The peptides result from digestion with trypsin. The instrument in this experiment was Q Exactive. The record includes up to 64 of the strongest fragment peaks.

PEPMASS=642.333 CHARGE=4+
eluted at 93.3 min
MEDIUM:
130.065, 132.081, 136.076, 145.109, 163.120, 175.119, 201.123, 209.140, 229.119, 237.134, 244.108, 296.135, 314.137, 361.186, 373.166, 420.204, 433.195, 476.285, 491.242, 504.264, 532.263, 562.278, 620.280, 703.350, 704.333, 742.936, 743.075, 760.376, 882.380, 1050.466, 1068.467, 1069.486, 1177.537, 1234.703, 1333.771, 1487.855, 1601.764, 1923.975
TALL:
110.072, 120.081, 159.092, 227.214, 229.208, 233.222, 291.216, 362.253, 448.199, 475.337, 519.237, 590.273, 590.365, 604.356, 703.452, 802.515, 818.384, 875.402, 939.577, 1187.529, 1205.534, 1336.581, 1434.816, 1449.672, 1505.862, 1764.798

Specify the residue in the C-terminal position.
Lysine (K).

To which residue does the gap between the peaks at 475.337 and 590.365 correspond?
The separation is 115.028, consistent with aspartate (D) at residue mass 115.027.

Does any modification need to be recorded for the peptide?
Yes (an iTRAQ 4-plex tag on the N-terminus and an iTRAQ 4-plex tag on K22).

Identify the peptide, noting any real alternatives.
(itraq4)-DGMAAIDGWATVTGHHVIDLAK(itraq4), very likely

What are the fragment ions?
110.072,H immonium
145.109,whole tag
159.092,W immonium
201.123,internal TV
209.140,internal HV-CO
229.119,internal ID
237.134,internal HV
244.108,internal GW
291.216,y1
296.135,internal TGH
362.253,y2
420.204,a3
433.195,internal TGHH
448.199,b3
475.337,y3
491.242,a4
519.237,b4
562.278,a5
590.273,b5
590.365,y4
703.350,b6
703.452,y5
802.515,y6
818.384,b7
875.402,b8
939.577,y7
1234.703,y10
1333.771,y11
1434.816,y12
1487.855,y13-H2O
1505.862,y13

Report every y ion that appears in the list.
y1, y2, y3, y4, y5, y6, y7, y10, y11, y12 and y13.

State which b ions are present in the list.
b3, b4, b5, b6, b7 and b8.

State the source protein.
1-(5-phosphoribosyl)-5-[(5-phosphoribosylamino)methylideneamino] imidazole-4-carboxamide isomerase (hisA, Q5FA22), residues 134 to 155.